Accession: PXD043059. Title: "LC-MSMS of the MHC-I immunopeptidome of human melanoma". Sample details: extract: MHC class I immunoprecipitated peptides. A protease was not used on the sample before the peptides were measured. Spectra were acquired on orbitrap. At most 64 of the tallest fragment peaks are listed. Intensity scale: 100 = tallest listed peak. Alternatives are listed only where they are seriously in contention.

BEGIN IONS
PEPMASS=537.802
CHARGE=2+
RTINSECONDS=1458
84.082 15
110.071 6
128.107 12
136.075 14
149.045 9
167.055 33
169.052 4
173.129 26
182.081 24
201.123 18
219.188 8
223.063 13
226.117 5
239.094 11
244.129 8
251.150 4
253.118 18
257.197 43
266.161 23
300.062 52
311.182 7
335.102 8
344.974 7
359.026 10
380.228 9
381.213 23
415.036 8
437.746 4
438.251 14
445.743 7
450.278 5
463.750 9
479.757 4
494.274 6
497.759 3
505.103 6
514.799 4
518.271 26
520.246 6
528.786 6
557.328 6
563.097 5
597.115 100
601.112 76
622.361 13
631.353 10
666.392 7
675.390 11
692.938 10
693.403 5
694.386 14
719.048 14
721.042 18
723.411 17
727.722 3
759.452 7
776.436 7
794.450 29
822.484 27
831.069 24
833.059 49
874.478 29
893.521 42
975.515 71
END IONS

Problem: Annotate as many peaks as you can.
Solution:
182.08 y1
253.12 y2
381.21 y3
518.27 y4
631.35 y5
759.45 y6
380.23 y6++
874.48 y7
437.75 y7++
975.52 y8
201.12 b2
557.33 b5
694.39 b6
822.48 b7
893.52 b8
479.76 y8-NH3++
173.13 a2
666.39 a6
494.27 int. DKIH
84.08 immonium K-NH3
110.07 immonium H
136.08 immonium Y

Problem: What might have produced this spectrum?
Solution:
  VTDKIHKAY 99%

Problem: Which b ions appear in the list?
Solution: b2, b5, b6, b7 and b8.

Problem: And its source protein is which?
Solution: N-acetylglucosamine-1-phosphotransferase subunits alpha/beta (GNPTAB, Q3T906), residues 1097 to 1105.